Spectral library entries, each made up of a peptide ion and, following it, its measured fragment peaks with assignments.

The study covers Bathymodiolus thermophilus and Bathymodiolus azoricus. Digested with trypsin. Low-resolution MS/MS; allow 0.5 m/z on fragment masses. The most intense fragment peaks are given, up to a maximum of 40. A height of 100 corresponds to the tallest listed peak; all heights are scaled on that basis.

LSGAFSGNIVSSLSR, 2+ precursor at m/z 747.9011
272.29 23
515.98 31
549.38 68 y5
550.33 41
566.37 36
583.87 40 y11 2+
648.42 96 y6
649.46 23 y6 13C
654.90 24
678.63 29
682.48 27 y14-H2O 2+
687.63 24
691.29 32 y14 2+
702.00 28
716.40 27 b8-H2O
729.82 35
730.52 26
735.91 36
738.65 77 precursor-H2O 2+
761.60 43 y7
766.53 40
775.26 40
824.54 32
830.42 24 b9-NH3
928.59 98 b10-H2O
929.46 58 b10-H2O 13C
932.62 40 y9
933.53 33
944.16 43
946.49 23 b10
980.61 35
991.28 25
1008.49 25
1019.60 100 y10
1020.72 31 y10 13C
1027.49 26
1029.64 23
1109.54 24
1167.65 45
1222.60 29
Chance of being right: 0.99

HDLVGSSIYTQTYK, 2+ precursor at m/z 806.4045
253.14 13 b2
348.22 29 b3-H2O
366.22 10 b3
411.28 7 y3
437.39 10 a4
465.27 19 b4
466.38 9
531.12 10
579.24 7
609.32 9 b6
632.41 11
640.34 14 y5
693.51 10
712.44 7
767.18 8
785.68 7
788.73 23
797.23 67 precursor-H2O 2+
797.92 68
881.55 11
892.55 6
977.60 16
978.49 37
979.46 23
980.46 9
1003.55 7 y8
1073.68 11 b10
1080.63 8
1090.63 18 y9
1091.68 9 y9 13C
1147.54 100 y10
1148.55 47 y10 13C
1149.68 8
1155.51 12
1246.63 25 y11
1247.66 17 y11 13C
1359.73 26 y12
1360.72 16 y12 13C
1474.78 7 y13
1475.82 9
Chance of being right: 0.99

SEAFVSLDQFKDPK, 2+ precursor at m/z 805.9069
244.21 17 y2
519.02 8
588.67 5
634.42 6 y5
662.48 6 y11 2+
697.57 11
698.57 8
744.91 8
747.05 5
761.59 7
762.45 16 y6
763.47 5 y6 13C
771.35 5
778.51 6
787.71 10
788.53 8
790.64 7
793.49 12
796.50 8
797.59 5
834.54 6
877.45 5 y7
926.18 6
927.14 24
928.06 14
971.90 6
990.58 8 y8
1010.15 13
1027.24 5
1036.41 9
1070.20 5
1077.61 27 y9
1078.48 17 y9 13C
1151.45 6
1176.64 11 y10
1252.60 5 b11
1350.69 5 b12-NH3
1367.65 100 b12
1368.60 74 b12 13C
1369.55 17
Chance of being right: 0.99

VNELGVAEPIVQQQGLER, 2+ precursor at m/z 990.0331
595.26 5 b6-NH3
602.48 4 y5
612.33 5 b6
666.28 6 b7-NH3
730.53 10 y6
767.51 5
768.51 4
777.53 5
795.17 18
796.45 6
812.45 22 b8
813.46 10 b8 13C
819.39 6
858.58 17 y7
859.54 10 y7 13C
876.48 4
880.47 4
951.44 5
957.54 16 y8
958.76 15
975.74 4
1040.58 5
1121.82 5 b11
1122.69 8
1167.65 100 y10
1168.66 54 y10 13C
1169.71 17
1249.68 6 b12
1279.26 11
1296.69 25 y11
1297.78 22 y11 13C
1298.76 11
1367.84 41 y12
1368.81 29 y12 13C
1369.76 8
1378.82 4
1505.94 6
1523.85 11 y14
1524.87 6 y14 13C
1805.98 4
Chance of being right: 0.99

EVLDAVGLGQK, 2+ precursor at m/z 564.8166
177.14 2
201.17 1
221.24 1
229.15 2 b2
324.32 2
332.30 6 y3
353.34 2
439.31 5 b4-H2O
441.58 2
445.30 2 y4
450.92 7 y9 2+
459.32 1
485.50 2
493.21 2
502.34 25 y5
503.36 5 y5 13C
510.30 12 b5-H2O
511.36 1 b5-H2O 13C
528.38 2
546.20 1
547.36 100
548.35 10
555.88 6 precursor-H2O 2+
581.39 2
601.41 8 y6
602.43 1 y6 13C
609.37 11 b6-H2O
610.44 2 b6-H2O 13C
627.36 4 b6
666.45 3 b7-H2O
672.46 7 y7
673.44 1 y7 13C
709.45 1
779.53 4 b8-H2O
780.52 1 b8-H2O 13C
787.49 10 y8
788.53 2 y8 13C
797.55 2 b8
900.58 7 y9
901.61 2 y9 13C
Chance of being right: 0.99